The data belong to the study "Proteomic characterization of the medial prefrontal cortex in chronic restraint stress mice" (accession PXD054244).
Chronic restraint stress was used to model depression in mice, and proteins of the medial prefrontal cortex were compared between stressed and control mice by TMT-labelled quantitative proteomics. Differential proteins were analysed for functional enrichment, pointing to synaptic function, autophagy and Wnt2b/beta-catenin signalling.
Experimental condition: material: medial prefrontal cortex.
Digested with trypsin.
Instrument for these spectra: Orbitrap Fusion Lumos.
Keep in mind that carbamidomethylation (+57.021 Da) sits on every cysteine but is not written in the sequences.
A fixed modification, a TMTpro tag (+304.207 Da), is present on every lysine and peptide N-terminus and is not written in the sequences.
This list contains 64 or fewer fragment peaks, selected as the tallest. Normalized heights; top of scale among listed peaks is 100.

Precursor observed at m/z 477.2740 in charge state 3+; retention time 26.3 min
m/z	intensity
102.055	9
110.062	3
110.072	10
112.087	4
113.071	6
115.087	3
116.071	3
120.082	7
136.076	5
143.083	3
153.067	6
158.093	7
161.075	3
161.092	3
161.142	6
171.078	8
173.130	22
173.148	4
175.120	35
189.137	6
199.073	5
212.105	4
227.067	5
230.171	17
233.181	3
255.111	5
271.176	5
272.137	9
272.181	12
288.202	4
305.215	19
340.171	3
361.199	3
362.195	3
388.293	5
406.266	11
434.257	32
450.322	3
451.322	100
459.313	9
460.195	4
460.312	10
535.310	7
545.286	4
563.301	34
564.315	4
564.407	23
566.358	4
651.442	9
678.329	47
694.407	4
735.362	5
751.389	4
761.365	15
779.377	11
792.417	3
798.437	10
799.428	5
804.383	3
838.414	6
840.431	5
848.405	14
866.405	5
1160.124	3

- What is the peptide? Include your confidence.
  EEDTSLK 99%

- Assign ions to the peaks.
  {"Imm-E": 102.06, "cleaved tag": 305.22, "a(1)": 406.27, "b(1)": 434.26, "y(1)": 451.32, "a(2)": 535.31, "b(2)-18": 545.29, "b(2)": 563.30, "y(2)": 564.41, "y(3)": 651.44, "b(3)": 678.33, "b(4)-18": 761.37, "b(4)": 779.38, "a(5)": 838.41, "b(5)-18": 848.41, "b(5)": 866.41}

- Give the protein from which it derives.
  Amino acid transporter heavy chain SLC3A2 (Slc3a2, P10852), residues 500 to 506.

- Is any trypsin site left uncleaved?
  No missed sites.

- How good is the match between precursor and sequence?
  The m/z calculates to 477.2725, so the error is +3.1 ppm.

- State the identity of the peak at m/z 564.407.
  At m/z 564.407: y(2), corresponding to the last 2 residues (LK), charge 1+.